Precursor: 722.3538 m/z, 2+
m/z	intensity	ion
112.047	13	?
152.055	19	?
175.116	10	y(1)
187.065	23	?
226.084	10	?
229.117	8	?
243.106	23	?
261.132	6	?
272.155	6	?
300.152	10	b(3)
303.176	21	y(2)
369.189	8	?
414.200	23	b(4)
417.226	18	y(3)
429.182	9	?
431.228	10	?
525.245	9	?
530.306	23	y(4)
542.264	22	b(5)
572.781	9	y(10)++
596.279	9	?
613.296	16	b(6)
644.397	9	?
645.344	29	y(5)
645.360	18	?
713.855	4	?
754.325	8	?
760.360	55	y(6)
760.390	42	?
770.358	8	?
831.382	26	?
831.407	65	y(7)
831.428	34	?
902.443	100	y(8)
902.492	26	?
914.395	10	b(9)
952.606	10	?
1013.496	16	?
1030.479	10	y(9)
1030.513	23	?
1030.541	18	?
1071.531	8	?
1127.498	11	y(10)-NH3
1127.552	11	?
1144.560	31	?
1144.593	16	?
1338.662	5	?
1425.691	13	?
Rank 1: DALNQAADDLNQR (very high)
Formula: C57H94N20O24
Calculated monoisotopic mass: 1442.6750 Da
Taxon: Escherichia coli

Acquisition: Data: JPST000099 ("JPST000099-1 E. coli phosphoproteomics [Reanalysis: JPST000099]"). The origin of the sample is Escherichia coli. Protein digestion was performed with trypsin. The data come from TripleTOF 5600.